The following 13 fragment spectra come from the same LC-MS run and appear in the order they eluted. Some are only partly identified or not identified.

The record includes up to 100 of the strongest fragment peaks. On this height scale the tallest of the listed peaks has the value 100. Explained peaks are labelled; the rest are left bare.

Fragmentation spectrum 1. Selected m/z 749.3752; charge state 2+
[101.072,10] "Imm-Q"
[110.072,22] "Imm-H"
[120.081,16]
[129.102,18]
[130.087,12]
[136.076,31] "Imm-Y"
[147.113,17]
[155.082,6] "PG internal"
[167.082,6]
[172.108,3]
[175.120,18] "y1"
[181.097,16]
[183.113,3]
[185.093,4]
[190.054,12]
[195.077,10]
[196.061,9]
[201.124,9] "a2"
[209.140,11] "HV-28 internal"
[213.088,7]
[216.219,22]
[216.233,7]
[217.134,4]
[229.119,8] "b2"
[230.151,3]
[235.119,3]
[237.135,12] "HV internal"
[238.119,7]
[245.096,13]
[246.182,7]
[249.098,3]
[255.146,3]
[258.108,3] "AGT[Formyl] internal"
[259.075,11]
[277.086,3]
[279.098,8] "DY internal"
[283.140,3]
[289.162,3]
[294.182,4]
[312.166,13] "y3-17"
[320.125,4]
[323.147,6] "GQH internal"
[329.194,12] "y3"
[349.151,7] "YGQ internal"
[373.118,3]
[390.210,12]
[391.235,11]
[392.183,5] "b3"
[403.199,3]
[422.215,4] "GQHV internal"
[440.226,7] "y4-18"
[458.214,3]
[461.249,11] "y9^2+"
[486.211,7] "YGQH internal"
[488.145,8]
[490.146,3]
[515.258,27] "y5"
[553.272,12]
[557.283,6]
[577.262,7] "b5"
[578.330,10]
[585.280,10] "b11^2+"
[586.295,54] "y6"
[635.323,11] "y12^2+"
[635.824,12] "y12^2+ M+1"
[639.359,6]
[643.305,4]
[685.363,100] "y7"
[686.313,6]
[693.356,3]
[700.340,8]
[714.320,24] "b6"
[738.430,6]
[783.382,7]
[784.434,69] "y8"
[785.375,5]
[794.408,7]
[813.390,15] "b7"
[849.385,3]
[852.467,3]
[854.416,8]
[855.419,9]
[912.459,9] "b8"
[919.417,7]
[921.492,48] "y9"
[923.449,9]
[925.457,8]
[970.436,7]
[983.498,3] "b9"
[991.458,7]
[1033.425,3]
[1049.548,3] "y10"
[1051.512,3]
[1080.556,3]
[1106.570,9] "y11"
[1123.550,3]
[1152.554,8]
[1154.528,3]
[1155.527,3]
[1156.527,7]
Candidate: LDYGQHVVAGT[Formyl]PGR [probable, 90%]
Modifications: formylation on T11
Elemental formula: C65H100N20O21
Precursor error: -0.9 ppm
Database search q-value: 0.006
Neutral mass: 1496.736 Da

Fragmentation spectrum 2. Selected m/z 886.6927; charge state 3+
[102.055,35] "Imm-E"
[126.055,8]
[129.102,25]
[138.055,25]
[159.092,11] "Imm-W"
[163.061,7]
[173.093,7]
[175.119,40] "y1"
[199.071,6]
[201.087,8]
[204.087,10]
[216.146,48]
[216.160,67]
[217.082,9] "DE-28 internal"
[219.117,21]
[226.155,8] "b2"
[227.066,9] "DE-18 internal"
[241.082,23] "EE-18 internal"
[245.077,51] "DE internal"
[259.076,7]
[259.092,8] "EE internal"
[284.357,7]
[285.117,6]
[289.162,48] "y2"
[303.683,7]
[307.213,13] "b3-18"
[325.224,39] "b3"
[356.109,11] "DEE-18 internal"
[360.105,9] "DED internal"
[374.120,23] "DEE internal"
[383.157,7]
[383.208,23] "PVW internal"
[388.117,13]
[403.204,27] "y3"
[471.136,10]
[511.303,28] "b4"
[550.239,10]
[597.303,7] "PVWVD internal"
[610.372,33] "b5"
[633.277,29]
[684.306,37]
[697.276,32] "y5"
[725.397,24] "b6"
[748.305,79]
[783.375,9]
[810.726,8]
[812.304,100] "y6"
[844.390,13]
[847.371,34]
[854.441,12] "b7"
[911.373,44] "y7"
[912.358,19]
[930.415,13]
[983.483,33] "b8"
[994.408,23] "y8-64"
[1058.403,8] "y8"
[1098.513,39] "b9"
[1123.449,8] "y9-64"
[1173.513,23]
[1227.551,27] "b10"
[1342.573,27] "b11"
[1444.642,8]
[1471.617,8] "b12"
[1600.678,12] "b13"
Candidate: KPVWVDEEDEDEEM[Oxidation]VDMM[Dioxidation]NNR [possible, 50%]; alternatively KPVWVDEEDEDEEM[Oxidation]VDM[Dioxidation]MNNR [possible, 40%]
The doubt is over which residue is modified.
Neutral mass: 2657.056 Da

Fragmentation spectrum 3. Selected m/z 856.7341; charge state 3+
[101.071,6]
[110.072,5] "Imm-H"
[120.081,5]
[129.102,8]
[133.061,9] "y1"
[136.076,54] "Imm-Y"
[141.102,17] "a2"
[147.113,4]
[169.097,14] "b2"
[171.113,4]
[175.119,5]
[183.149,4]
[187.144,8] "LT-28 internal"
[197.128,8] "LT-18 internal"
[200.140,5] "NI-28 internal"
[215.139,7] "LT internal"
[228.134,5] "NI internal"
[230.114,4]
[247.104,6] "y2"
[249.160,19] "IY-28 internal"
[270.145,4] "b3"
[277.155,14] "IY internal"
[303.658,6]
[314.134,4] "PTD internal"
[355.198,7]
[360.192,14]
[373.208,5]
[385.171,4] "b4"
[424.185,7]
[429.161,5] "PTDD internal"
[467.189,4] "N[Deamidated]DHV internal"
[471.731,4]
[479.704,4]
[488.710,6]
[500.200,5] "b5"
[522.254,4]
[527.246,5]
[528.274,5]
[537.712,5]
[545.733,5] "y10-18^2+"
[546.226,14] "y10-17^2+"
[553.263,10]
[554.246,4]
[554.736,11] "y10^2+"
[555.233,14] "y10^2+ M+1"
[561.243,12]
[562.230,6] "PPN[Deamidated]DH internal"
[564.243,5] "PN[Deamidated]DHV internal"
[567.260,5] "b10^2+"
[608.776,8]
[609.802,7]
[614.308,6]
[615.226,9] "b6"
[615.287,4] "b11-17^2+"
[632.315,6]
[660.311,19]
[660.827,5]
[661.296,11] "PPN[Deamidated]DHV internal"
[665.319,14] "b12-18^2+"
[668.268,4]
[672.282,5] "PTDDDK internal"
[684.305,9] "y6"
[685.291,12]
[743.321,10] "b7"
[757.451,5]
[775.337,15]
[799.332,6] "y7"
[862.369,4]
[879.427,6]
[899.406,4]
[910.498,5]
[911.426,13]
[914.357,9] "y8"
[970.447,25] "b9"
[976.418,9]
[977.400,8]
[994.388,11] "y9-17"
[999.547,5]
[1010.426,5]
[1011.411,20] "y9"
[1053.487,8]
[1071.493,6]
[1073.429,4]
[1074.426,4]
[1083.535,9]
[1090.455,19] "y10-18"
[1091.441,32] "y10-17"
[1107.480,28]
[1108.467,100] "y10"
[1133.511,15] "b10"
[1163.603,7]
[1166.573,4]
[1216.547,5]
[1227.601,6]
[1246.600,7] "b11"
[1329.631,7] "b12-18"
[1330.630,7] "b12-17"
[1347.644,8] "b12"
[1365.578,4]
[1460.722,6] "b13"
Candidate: APTDDDKNIYLTLPPN[Deamidated]DHVNSNN [possible, 50%]; alternatively APTDDDKNIYLTLPPNDHVN[Deamidated]SNN [possible, 40%]
The doubt is over which residue is modified.
Neutral mass: 2567.180 Da

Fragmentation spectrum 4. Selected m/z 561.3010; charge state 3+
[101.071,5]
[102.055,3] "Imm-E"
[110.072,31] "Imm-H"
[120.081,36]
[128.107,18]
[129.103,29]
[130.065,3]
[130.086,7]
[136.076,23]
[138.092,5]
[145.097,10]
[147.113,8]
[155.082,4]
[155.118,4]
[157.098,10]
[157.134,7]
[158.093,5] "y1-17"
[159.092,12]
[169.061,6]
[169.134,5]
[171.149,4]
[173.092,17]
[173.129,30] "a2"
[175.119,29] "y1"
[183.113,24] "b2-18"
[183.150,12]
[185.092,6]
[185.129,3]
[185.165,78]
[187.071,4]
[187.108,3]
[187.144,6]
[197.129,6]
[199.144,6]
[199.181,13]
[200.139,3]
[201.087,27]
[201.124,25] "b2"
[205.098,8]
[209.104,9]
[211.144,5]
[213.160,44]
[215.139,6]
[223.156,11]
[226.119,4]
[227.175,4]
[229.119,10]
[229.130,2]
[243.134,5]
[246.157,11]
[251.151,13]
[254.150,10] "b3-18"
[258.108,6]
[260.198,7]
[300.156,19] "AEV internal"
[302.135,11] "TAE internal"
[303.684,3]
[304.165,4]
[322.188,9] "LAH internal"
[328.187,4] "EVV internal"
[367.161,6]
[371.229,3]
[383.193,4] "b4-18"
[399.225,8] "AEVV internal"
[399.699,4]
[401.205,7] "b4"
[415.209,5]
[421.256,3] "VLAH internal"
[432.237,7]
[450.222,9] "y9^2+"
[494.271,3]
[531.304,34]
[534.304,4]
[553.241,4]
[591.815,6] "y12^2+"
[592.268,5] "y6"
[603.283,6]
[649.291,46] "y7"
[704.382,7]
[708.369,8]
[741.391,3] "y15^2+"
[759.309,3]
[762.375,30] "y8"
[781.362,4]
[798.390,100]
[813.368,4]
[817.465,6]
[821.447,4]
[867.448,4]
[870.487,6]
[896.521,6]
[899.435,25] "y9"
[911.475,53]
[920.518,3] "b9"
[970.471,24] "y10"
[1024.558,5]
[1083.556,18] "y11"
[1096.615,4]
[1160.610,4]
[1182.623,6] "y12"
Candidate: VTAEVVLAHLGGGS[Formyl]TSR [unlikely, 35%]; alternatively VTAEVVLAHLGGGSTS[Formyl]R [unlikely, 35%]; alternatively VTAEVVLAHLGGGST[Formyl]SR [unlikely, 15%]
The doubt is over which residue is modified.
Neutral mass: 1680.881 Da

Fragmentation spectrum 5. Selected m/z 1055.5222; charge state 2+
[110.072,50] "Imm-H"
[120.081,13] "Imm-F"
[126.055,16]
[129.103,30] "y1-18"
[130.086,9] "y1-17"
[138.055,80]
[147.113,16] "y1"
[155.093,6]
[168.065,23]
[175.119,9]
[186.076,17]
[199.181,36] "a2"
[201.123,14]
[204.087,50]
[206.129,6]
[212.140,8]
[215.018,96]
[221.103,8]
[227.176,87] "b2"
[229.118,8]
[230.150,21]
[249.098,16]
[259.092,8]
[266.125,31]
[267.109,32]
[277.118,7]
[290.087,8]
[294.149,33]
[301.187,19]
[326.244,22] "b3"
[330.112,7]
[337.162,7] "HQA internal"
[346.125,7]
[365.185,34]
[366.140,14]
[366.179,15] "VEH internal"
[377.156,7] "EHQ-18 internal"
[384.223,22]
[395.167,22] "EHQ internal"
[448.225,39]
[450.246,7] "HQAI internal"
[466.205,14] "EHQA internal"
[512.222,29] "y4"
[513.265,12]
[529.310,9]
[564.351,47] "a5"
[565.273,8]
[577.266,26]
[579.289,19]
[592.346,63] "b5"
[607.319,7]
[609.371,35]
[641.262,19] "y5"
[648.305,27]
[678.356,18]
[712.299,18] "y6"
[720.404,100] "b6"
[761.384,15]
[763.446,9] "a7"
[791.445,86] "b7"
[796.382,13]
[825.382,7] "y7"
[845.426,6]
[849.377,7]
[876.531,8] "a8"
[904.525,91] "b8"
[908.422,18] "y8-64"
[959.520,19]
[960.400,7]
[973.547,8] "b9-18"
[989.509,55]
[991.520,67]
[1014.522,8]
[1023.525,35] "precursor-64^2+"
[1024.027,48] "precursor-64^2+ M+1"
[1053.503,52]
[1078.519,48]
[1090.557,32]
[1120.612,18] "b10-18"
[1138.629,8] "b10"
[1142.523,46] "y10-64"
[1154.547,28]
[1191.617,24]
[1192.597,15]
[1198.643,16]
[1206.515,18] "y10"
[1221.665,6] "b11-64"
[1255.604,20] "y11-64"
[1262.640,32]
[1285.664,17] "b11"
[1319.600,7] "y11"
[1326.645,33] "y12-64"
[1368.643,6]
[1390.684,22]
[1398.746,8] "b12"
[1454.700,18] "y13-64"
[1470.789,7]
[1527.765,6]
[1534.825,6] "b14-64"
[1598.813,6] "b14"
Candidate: LLVEHQAISFM[Oxidation]LAEMAM[Dioxidation]K [possible, 45%]; alternatively LLVEHQAISFM[Oxidation]LAEM[Dioxidation]AMK [possible, 40%]
The doubt is over which residue is modified.
Neutral mass: 2109.030 Da

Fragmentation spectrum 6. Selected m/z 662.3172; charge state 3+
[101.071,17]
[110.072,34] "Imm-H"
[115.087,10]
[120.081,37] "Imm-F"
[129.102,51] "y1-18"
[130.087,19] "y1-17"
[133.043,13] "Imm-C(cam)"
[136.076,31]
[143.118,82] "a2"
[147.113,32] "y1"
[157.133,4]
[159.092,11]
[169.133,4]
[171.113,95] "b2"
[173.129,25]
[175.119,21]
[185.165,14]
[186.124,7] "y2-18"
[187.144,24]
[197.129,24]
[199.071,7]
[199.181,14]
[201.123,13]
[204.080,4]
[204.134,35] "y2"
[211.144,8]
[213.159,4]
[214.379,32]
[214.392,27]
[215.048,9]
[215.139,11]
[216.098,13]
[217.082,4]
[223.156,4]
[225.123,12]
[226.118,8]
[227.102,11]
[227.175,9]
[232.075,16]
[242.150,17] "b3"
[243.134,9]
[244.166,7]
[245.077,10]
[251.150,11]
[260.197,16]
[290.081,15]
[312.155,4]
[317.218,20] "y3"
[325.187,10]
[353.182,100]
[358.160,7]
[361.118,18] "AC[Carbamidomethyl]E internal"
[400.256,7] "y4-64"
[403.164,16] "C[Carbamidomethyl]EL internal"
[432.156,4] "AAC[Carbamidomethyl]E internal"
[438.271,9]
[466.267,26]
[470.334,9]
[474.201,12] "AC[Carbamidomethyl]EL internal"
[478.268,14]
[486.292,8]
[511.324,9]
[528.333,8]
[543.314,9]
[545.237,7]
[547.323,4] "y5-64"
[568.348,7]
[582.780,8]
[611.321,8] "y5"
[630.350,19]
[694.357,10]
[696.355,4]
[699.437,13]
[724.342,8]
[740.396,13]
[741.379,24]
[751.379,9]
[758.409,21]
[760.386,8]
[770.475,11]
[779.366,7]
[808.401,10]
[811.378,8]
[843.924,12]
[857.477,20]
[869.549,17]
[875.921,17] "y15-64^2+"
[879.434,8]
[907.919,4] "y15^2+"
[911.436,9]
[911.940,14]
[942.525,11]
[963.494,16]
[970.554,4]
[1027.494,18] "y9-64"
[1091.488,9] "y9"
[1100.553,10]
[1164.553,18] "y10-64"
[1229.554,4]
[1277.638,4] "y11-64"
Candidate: VAAC[Carbamidomethyl]ELLHSM[Dioxidation]VMFM[Oxidation]LGK [unlikely, 20%]; alternatively VAAC[Carbamidomethyl]ELLHSMVM[Dioxidation]FM[Oxidation]LGK [unlikely, 20%]
The doubt is over which residue is modified.
Neutral mass: 1983.930 Da

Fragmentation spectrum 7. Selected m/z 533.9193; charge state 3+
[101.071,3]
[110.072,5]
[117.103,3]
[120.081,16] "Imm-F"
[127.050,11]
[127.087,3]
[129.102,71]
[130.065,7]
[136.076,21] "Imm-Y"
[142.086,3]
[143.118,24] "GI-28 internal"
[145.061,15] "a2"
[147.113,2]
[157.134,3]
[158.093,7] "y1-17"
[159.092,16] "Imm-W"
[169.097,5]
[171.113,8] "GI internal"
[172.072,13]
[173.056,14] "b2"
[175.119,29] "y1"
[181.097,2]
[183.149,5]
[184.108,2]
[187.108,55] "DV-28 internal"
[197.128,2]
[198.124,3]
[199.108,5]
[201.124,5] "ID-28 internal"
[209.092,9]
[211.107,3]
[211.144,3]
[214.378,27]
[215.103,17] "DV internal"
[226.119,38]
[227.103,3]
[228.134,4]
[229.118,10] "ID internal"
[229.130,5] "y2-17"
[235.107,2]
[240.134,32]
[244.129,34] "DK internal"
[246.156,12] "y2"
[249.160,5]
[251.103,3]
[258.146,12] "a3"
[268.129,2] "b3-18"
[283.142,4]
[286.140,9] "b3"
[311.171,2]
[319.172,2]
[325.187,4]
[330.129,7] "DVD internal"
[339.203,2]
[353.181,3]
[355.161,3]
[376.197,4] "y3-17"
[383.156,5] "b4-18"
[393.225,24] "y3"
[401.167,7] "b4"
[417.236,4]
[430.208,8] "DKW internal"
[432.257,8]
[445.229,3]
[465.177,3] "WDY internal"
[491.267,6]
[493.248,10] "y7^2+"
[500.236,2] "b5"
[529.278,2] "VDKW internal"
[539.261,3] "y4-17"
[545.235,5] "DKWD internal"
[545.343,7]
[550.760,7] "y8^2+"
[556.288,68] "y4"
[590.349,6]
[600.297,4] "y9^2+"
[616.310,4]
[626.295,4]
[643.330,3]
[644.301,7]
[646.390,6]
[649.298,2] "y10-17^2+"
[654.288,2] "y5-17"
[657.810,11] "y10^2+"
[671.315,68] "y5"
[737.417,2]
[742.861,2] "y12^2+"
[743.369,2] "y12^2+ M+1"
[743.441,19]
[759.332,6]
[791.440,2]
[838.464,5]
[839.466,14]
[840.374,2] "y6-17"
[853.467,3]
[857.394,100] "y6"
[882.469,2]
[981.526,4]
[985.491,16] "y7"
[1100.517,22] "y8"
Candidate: N[Deamidated]GIDVDKWDYFAR [confident, 99%]
Modifications: deamidation on N1
Elemental formula: C73H102N18O23
Precursor error: -0.3 ppm
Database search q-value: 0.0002
Neutral mass: 1598.736 Da

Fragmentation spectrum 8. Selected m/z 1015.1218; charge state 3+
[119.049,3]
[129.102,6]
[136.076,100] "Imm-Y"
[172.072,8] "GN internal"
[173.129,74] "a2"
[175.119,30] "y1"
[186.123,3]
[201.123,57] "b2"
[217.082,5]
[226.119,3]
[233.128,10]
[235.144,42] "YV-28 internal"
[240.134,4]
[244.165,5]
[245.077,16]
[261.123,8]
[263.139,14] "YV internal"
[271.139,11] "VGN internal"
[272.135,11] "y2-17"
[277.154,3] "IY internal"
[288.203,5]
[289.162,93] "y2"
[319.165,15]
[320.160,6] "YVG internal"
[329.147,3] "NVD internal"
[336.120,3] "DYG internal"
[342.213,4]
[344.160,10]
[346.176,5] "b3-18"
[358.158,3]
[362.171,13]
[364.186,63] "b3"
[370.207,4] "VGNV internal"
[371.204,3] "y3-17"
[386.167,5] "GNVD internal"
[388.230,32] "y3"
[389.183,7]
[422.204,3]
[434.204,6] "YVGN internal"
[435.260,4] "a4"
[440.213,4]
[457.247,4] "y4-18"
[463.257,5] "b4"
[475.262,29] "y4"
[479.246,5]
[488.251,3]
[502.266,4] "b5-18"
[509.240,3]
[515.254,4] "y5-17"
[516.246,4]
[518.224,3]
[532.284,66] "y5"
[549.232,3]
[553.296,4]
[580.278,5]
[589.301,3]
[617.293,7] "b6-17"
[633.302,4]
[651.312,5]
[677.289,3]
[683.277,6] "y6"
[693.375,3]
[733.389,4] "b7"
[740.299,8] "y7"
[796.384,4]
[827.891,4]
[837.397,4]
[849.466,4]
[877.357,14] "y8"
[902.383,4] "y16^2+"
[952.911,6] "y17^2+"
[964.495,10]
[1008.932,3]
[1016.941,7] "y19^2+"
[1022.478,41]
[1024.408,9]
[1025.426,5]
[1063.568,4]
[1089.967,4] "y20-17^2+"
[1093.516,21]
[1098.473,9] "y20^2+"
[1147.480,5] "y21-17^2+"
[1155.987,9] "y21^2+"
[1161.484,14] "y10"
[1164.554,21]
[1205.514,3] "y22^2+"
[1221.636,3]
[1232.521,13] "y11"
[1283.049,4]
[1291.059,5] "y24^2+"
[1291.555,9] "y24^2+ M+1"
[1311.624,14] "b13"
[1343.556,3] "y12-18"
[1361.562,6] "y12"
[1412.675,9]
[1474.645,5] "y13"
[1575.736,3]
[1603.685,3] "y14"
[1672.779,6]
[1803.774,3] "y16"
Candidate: SIYVGNVDYGATAEELEAHFHGC[Trioxidation]GSVNR [probable, 90%]
Modifications: trioxidation on C23
Elemental formula: C129H191N37O47S
Precursor error: +0.7 ppm
Neutral mass: 3042.344 Da

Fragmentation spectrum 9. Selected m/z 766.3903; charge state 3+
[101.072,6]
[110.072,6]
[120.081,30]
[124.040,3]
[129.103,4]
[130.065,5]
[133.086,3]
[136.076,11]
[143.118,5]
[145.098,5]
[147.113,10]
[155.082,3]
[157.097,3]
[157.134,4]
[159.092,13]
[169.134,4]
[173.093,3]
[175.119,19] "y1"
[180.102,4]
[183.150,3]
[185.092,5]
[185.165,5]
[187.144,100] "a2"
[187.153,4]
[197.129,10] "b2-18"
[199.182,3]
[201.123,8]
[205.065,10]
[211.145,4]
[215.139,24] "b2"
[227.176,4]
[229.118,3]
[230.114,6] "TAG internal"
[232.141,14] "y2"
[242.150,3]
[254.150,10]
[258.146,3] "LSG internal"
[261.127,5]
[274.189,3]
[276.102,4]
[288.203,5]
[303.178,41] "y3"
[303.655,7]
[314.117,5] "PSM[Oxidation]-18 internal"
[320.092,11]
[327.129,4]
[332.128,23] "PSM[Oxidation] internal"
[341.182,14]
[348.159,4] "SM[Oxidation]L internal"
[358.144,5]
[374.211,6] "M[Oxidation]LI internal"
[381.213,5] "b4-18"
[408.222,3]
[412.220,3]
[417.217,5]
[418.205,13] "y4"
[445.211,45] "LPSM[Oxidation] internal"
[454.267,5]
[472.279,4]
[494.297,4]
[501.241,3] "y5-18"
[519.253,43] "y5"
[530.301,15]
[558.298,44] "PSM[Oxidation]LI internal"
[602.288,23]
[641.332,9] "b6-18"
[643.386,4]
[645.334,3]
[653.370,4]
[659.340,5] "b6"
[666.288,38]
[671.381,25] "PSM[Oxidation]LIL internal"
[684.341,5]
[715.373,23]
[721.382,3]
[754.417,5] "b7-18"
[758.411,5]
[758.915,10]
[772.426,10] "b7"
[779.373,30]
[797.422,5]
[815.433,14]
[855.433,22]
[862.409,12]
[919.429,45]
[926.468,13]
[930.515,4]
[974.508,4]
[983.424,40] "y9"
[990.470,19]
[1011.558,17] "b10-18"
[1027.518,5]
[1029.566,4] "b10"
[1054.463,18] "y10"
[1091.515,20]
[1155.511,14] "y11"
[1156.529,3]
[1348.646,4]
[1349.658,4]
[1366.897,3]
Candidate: TLPSM[Oxidation]LILSGLTAGM[Dioxidation]LMTDAGR [possible, 60%]; alternatively TLPSM[Oxidation]LILSGLTAGMLM[Dioxidation]TDAGR [unlikely, 25%]
The doubt is over which residue is modified.
Neutral mass: 2296.149 Da

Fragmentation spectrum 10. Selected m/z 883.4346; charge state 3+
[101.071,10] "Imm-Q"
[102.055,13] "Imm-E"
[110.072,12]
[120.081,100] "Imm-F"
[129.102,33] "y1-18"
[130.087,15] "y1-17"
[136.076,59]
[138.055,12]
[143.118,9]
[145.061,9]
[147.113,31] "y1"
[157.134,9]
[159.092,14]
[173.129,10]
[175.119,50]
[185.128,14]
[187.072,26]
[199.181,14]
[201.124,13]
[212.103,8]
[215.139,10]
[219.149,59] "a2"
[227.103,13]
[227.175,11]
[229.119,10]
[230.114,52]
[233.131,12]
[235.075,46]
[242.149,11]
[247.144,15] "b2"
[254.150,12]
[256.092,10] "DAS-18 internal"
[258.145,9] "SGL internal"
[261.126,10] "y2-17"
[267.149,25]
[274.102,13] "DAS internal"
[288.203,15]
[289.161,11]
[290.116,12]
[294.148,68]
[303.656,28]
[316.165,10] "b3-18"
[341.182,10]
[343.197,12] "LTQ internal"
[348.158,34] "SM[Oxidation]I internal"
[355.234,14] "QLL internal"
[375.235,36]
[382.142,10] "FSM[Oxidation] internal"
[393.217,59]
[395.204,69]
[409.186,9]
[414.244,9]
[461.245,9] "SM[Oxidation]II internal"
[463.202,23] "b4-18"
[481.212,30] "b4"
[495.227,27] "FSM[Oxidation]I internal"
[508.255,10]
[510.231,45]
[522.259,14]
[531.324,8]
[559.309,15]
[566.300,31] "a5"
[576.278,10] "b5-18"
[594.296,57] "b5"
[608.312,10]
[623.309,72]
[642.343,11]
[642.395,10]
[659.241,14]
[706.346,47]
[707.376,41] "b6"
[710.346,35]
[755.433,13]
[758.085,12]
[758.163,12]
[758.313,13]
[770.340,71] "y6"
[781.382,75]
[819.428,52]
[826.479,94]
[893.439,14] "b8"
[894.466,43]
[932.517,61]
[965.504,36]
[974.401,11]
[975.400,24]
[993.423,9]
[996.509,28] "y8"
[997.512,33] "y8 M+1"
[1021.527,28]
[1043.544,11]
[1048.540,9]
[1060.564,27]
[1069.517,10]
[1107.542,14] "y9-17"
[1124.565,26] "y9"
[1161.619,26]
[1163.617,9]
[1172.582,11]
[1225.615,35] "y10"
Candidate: VFSM[Oxidation]IIDASGESGLTQLLM[Dioxidation]TEVMK [unlikely, 30%]; alternatively VFSM[Oxidation]IIDASGESGLTQLLMTEVM[Dioxidation]K [unlikely, 10%]
The doubt is over which residue is modified.
Neutral mass: 2647.282 Da

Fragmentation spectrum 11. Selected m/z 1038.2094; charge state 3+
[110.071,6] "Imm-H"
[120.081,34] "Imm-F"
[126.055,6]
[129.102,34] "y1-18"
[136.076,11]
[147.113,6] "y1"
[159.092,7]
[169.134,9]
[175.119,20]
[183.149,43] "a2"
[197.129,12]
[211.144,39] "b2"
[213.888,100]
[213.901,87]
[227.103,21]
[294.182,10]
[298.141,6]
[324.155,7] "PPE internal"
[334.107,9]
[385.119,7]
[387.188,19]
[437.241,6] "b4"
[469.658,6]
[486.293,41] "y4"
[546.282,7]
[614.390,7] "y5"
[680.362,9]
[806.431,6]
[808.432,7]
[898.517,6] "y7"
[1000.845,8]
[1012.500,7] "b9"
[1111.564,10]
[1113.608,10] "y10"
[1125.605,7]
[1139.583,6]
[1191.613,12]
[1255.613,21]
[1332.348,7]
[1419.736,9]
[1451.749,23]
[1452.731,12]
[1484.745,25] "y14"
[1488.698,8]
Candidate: IPPELDM[Oxidation]SLLLEFIGANEGTGHFKPLEK at M+1 [probable, 90%]
Modifications: oxidation on M7
Elemental formula: C142H223N33O43S
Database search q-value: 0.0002
Neutral mass: 3111.606 Da (M+1 peak)

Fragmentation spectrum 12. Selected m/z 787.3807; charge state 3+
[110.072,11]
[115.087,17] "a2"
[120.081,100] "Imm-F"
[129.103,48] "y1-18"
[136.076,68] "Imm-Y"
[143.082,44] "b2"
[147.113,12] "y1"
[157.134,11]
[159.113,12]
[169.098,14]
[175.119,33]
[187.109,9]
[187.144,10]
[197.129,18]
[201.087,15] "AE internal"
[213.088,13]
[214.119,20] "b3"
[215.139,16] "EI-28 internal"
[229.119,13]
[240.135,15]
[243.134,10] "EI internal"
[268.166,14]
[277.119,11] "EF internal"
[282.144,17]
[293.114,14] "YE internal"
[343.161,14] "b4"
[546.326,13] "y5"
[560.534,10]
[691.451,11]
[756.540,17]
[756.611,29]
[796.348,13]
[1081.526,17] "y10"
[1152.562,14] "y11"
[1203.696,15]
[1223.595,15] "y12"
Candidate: AAAEIYEEFLAAFEGSDGN[Deamidated]KVK [probable, 85%]
Modifications: deamidation on N19
Elemental formula: C106H158N24O37
Precursor error: -0.7 ppm
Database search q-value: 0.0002
Neutral mass: 2359.120 Da

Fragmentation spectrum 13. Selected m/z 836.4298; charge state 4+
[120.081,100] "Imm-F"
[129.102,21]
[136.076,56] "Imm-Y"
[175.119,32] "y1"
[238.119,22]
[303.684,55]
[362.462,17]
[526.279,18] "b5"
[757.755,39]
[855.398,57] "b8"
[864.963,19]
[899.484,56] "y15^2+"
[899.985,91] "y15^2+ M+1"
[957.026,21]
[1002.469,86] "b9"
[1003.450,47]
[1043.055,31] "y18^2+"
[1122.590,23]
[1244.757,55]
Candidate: GAFIHVDDFPSASSLASYLLFLDRNPAVYR at M+1 [possible, 60%]
Neutral mass: 3341.690 Da (M+1 peak)

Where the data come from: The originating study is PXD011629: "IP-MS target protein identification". The sample: material: SDS-PAGE gel band of immunoprecipitate; treatment: immunoprecipitation with monoclonal antibody; extract: antibody pull-down, in-gel digest. Digestion: trypsin. The experiment used HCD for fragmentation.